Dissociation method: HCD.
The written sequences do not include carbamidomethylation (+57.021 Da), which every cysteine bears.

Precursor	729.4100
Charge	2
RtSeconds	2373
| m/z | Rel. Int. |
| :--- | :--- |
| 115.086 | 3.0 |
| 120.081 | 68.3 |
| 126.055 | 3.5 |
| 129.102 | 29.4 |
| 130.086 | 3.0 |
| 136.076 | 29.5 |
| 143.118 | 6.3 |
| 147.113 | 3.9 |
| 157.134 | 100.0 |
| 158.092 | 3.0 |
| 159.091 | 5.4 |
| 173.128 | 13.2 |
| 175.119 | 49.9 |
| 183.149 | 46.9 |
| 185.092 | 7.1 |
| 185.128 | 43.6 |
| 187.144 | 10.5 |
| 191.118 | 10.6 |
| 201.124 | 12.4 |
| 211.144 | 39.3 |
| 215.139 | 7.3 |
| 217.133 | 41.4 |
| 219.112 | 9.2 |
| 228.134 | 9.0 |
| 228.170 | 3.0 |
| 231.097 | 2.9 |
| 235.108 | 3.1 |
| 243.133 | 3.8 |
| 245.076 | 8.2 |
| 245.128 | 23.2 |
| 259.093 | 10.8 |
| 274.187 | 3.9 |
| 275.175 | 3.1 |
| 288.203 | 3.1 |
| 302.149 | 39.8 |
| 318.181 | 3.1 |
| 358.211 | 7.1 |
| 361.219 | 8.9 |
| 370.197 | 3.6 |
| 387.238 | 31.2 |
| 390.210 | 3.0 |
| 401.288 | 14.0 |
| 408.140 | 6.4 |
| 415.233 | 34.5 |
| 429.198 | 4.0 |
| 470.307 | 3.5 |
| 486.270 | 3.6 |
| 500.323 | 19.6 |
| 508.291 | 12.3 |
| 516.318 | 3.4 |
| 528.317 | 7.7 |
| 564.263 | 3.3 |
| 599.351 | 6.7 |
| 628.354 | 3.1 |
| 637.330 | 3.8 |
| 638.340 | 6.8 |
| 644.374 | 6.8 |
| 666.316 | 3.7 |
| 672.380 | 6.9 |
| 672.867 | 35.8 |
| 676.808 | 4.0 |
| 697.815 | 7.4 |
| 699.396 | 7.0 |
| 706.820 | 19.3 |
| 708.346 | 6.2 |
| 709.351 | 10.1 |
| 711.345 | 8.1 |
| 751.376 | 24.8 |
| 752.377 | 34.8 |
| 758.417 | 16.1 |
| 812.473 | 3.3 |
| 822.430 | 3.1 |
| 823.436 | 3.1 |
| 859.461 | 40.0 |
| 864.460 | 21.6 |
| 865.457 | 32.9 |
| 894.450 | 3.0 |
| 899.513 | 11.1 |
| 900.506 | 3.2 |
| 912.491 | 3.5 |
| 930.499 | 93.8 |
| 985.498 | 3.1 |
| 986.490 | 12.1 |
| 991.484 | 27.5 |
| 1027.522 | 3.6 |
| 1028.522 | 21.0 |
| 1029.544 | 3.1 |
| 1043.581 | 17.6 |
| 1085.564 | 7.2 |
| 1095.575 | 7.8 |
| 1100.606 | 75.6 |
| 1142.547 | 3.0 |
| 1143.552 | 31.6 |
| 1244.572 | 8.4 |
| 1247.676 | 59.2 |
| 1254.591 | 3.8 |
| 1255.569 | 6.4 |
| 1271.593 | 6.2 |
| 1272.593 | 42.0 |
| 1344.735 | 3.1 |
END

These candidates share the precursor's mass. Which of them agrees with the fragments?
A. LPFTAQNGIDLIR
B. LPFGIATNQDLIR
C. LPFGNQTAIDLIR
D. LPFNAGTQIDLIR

Candidate B, LPFGIATNQDLIR.

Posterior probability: 0.99
Fragment assignments: 120.081 -> F immonium; 158.092 -> y1-NH3; 175.119 -> y1; 183.149 -> a2; 211.144 -> b2; 288.203 -> y2; 302.149 -> int PFG; 318.181 -> int FGI; 358.211 -> b3; 387.238 -> a4; 401.288 -> y3; 415.233 -> b4; 486.270 -> int PFGIA; 500.323 -> a5; 516.318 -> y4; 528.317 -> b5; 599.351 -> b6; 644.374 -> y5; 672.867 -> y12 2+; 758.417 -> y6; 859.461 -> y7; 912.491 -> y8-H2O; 930.499 -> y8; 1043.581 -> y9; 1100.606 -> y10; 1247.676 -> y11; 1344.735 -> y12